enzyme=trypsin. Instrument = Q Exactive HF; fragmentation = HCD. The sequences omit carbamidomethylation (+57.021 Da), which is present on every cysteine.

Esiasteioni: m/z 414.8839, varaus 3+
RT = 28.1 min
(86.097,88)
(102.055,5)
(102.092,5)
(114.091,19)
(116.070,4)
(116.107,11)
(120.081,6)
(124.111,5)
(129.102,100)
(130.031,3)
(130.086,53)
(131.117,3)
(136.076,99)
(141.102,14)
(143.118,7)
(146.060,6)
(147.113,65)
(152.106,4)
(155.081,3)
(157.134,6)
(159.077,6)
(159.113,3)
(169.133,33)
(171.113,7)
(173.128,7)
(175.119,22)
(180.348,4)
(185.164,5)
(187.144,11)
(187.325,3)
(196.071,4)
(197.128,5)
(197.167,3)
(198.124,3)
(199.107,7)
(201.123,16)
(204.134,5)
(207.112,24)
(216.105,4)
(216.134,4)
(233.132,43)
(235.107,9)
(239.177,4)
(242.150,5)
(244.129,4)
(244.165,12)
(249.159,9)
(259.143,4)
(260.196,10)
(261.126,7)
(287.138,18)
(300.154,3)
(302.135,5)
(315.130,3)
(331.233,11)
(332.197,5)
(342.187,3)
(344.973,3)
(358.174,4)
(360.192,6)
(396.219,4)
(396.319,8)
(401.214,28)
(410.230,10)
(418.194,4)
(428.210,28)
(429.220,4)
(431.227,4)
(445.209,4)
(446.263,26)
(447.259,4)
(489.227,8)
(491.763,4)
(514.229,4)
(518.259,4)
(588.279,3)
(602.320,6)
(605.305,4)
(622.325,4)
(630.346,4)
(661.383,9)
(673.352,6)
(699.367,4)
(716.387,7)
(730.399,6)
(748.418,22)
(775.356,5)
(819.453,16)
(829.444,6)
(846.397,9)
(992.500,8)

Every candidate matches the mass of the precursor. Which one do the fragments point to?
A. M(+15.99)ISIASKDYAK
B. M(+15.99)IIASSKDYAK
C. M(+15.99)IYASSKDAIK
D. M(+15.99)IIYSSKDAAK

Chosen: C (M(+15.99)IYASSKDAIK). Match counts for b and y ions: 3 for A, 3 for B, 10 for C and 3 for D.

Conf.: 0.99
Marked peaks: y1-18 = 129.102 | immonium Y = 136.076 | immonium L/I = 86.097 | y1 = 147.113 | y1-17 = 130.086 | a2 = 233.132 | y4 = 446.263 | internal-YA-28 = 207.112 | y7 = 748.418 | y8 = 819.453 | y3 = 331.233 | y2 = 260.196 | y8^2 = 410.230 | internal-YA = 235.107 | y6 = 661.383 | b2 = 261.126 | internal-AS = 159.077 | b3-64 = 360.192 | y7-18 = 730.399 | b2-64 = 197.128 | b5-64 = 518.259 | internal-SSKD = 418.194 | internal-SK = 216.134 | y9^2 = 491.763 | b4-64 = 431.227 | internal-KD = 244.129 | internal-DAI = 300.154 | internal-SK-18 = 198.124